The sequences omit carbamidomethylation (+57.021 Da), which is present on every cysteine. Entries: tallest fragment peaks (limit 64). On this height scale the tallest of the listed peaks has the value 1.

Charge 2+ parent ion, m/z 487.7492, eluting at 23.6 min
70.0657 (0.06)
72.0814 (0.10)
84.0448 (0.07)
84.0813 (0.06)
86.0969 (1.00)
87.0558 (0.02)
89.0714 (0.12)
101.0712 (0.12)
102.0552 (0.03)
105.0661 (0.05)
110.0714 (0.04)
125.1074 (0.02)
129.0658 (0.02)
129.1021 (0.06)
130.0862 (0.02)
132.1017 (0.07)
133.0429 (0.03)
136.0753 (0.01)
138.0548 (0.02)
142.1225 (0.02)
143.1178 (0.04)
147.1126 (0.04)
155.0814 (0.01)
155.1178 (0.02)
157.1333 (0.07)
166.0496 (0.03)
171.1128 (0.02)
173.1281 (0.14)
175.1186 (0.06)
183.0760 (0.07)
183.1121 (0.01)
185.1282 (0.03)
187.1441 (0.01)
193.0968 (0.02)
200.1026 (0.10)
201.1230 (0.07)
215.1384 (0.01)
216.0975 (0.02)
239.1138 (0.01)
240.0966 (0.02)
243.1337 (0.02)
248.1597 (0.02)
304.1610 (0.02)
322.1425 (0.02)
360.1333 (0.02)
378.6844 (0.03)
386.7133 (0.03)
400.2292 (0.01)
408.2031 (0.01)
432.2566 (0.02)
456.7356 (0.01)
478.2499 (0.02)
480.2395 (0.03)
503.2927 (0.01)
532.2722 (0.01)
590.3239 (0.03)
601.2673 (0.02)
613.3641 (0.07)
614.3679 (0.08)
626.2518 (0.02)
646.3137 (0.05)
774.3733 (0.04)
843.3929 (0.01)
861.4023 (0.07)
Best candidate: LSQNRDEL
Chance of being right: 98%
PTMs: none
Chemical formula: C39H67N13O16
Precursor error: +1.0 ppm
Explained intensity: 52%
Cleavages seen: 5 of 7
Protein: Protein disulfide-isomerase A4 (PDIA4, A0A671WKI0)
Order taken from the database: R5-E7
Annotated peaks: 132.1017 [y1] | 532.2722 [y4] | 646.3137 [y5] | 774.3733 [y6] | 861.4023 [y7] | 201.1230 [b2] | 843.3929 [b7] | 243.1337 [y2-H2O] | 378.6844 [y6-H2O²⁺] | 183.1121 [b2-H2O] | 173.1281 [a2] | 216.0975 [int(SQ)] | 84.0448 [E-H2O immonium] | 86.0969 [L/I immonium] | 87.0558 [N immonium] | 101.0712 [Q immonium] | 102.0552 [E immonium]

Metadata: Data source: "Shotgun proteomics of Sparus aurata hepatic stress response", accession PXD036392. The sample under study is from Sparus aurata. The protein sample was treated with trypsin for digestion. Instrument | Q Exactive.